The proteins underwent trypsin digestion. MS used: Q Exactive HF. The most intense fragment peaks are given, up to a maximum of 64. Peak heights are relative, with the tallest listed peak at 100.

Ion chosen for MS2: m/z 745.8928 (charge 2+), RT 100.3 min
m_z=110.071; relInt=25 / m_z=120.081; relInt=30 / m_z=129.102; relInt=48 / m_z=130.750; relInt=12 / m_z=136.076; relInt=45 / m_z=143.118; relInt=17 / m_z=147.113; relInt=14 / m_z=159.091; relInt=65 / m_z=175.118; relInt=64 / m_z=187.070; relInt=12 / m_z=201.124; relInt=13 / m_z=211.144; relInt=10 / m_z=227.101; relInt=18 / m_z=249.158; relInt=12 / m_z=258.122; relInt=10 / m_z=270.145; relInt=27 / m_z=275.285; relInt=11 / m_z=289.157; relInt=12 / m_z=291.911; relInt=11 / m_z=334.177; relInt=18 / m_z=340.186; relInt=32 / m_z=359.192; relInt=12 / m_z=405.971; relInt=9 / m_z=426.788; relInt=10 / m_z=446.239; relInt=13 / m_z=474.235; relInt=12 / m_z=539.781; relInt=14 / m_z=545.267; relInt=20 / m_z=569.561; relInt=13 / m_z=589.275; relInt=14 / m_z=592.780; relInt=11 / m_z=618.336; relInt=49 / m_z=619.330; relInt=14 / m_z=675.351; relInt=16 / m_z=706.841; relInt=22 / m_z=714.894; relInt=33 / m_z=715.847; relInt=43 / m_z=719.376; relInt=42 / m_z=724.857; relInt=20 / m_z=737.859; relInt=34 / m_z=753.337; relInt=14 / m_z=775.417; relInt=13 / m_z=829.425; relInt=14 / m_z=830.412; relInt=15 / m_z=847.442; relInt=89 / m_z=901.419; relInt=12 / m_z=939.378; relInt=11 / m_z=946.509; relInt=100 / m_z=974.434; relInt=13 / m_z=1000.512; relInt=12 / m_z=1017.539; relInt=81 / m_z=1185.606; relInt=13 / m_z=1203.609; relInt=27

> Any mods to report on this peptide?
Negative.

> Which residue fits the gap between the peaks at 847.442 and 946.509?
Subtraction gives 99.067, which matches the residue mass of valine (V) (99.068).

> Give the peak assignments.
| m/z | ion |
|---|---|
| 175.118 | y1 |
| 618.336 | y5 |
| 719.376 | y6 |
| 847.442 | y7 |
| 946.509 | y8 |
| 1017.539 | y9 |
| 1203.609 | y10 |
| 474.235 | b4 |
| 545.267 | b5 |
| 829.425 | y7-H2O |
| 830.412 | y7-NH3 |
| 1000.512 | y9-NH3 |
| 1185.606 | y10-H2O |
| 270.145 | b3-H2O |
| 446.239 | a4 |
| 201.124 | internal SL |
| 258.122 | internal WA |
| 120.081 | imm F |
| 159.091 | imm W |

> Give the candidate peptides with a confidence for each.
SSLWAVQTPQAFR
Match probability: 99%
Alternatives: -